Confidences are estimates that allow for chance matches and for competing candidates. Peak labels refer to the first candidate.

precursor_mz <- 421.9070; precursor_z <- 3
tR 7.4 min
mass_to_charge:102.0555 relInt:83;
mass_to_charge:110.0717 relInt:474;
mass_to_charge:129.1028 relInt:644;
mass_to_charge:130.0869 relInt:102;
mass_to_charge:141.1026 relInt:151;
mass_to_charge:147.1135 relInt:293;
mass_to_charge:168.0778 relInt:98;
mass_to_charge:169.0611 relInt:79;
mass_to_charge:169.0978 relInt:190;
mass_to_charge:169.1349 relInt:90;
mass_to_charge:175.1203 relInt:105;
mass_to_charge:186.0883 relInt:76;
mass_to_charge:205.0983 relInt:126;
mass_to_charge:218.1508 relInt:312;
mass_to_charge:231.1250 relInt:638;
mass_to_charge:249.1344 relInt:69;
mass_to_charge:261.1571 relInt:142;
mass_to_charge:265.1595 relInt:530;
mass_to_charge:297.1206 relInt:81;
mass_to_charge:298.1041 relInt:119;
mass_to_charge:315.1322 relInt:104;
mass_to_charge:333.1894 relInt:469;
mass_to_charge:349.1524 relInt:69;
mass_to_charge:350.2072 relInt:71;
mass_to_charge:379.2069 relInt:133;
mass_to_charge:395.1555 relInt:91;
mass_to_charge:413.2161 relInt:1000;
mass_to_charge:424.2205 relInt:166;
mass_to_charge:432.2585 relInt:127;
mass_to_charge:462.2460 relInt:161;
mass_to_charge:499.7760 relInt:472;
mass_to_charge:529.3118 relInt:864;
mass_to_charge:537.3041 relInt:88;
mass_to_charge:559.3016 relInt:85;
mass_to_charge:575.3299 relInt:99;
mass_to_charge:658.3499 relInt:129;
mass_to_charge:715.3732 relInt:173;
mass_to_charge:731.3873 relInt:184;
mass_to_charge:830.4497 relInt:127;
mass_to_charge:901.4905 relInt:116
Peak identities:
- y1 +K, 147.1135
- y2 +N, 261.1571
- y3 +Y, 424.2205
- y4 +I, 537.3041
- y6 +GH, 731.3873
- y7 +V, 830.4497
- y8 +A, 901.4905
- y9(2+) +P, 499.7760
- y10(3+) +H, 379.2069
- b10(2+), 559.3016
- y1-18, 129.1028
- y1-17, 130.0869
- b2-17, 249.1344
- int PAVGH, 462.2460
- int PAVGHI, 575.3299
- H immonium, 110.0717
Peptide: KHPAVGHIYNK, probability 99%
Chemical formula: C58H90N18O14 | Intensity explained: 37% | Bonds covered: 9 of 10 | From protein: HMGL-like domain protein (DVU_0398, Q72F17) | Residues whose order the peaks leave open: G6-H7
Probable second peptide in the scan: QGEPVGTR [z=2] - y1 175.1203, b2 186.0883, b3 315.1322, y3 333.1894, y4 432.2585, y5 529.3118, y6 658.3499, y7 715.3732

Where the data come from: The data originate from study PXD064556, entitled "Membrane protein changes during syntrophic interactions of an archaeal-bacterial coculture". Species listed for the study: Nitratidesulfovibrio vulgaris str. Hildenborough and Methanococcus maripaludis S2. Sample details: material: whole cells; medium: CCMA medium, anaerobic, 37 °C; time: stationary phase. Digestion enzyme: trypsin. Setup: Orbitrap Exploris 480, HCD.